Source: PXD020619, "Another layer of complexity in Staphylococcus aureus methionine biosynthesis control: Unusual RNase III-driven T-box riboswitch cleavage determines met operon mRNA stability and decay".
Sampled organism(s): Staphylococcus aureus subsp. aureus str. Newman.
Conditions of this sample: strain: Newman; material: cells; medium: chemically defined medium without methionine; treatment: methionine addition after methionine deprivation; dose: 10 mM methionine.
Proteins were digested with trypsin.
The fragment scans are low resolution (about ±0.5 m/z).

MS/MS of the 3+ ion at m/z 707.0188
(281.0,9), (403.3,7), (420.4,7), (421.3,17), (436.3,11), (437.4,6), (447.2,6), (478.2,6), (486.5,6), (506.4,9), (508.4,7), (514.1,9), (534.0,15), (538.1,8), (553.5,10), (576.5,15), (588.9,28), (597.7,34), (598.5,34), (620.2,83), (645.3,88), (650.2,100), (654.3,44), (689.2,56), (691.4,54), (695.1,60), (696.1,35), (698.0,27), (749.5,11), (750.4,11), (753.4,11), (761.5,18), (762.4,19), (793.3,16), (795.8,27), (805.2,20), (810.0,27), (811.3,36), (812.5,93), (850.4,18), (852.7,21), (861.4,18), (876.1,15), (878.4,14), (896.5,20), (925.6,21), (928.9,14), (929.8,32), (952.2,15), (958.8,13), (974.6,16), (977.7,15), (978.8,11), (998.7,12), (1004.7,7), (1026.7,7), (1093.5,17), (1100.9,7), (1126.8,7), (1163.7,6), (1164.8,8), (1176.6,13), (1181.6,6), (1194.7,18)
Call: TDLYK[Label:13C(6)15N(2)]GDYETLVDSIQDK[Label:13C(6)15N(2)], 0.80
Annotated peaks:
514.1  y_9²⁺
588.9  b_10-H2O²⁺
597.7  b_10²⁺ or y_15³⁺
654.3  b_11²⁺
695.1  b_12-H2O²⁺
761.5  b_13²⁺
805.2  b_14²⁺ or y_14-H2O²⁺
812.5  y_7
852.7  b_15-H2O²⁺
861.4  b_15²⁺
925.6  y_8
952.2  y_16²⁺
1026.7  y_9
1093.5  b_9
1176.6  b_10-H2O
1194.7  b_10